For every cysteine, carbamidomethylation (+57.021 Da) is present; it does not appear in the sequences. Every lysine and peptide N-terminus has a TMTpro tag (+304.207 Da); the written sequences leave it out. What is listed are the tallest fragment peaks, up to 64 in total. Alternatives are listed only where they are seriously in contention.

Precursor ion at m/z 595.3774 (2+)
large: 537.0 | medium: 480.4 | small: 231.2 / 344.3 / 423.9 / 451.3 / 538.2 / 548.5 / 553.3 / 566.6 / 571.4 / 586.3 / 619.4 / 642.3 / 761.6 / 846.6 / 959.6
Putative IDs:
1. SGVAGGILLV, 0.90
Modified residues: only the fixed ones | Precursor mass error: -0.0 ppm | Backbone bonds with an ion: 4 of 9 | Source protein: Glutaminase kidney isoform, mitochondrial (Gls, D3Z7P3) | Position in protein: 487-496 | Precursor neutral mass: 1188.740 Da | Order not fixed by the main ion series: S1-V3, G5-I7, L9-V10
Ions assigned:
846.6 b7
586.3 p-H2O²⁺
959.6 b8
344.3 y3
231.2 y2
548.5 b3
619.4 b4
571.4 y6

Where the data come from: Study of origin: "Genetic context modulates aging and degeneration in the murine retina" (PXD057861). The sample analysed here came from Mus musculus. Sample conditions: material: retina; mixed conditions: nine mouse strains at 4, 12 and 18 months, both sexes, plus pooled carrier channel. Proteins were digested with trypsin. Precursors were fragmented using CID; instrument: Orbitrap Eclipse. The fragment scans are low resolution (about ±0.5 m/z).